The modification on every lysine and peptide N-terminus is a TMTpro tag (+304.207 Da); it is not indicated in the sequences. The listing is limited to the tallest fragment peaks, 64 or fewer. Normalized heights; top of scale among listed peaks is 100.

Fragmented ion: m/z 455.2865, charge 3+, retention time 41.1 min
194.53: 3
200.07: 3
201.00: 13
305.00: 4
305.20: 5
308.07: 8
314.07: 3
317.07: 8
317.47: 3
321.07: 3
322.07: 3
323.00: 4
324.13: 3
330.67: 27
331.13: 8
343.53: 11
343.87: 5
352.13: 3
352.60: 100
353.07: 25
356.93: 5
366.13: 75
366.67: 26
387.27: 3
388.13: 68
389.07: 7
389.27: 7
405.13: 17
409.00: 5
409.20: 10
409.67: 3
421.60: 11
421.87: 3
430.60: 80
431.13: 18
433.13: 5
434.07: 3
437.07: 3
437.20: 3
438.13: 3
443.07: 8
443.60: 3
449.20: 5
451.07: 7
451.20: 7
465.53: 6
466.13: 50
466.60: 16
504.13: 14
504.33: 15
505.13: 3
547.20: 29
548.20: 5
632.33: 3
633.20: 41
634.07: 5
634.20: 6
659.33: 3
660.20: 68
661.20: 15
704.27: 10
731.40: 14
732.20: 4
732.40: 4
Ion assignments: 451.07 y1 +K; 633.20 y3 +E(-18.01)A; 317.07 y3 2+; 704.27 y4 +A; 352.60 y4 2+; 409.20 y5 2+ +L; 466.13 y6 2+ +I; 547.20 b2 +EI; 660.20 b3 +L; 731.40 b4 +A; 366.13 b4 2+; 421.60 b5 2+ +E(-18.01); 504.13 y2-H2O; 632.33 a3; 548.20 b2 13C; 634.07 y3 13C; 661.20 b3 13C
Best match: EILAE(-18.01)AK
Conf.: strong
Monoisotopic mass: 1362.8368 Da; Mass error: +0.6 ppm; Observed mass: 1362.838 Da

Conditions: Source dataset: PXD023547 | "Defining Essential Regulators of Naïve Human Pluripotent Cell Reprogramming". The sample was taken from Homo sapiens. Digestion enzyme: trypsin. The mass spectrometer used was Orbitrap Fusion Lumos, with CID as the fragmentation method. Fragment masses are of low resolution, good to about 0.5 m/z.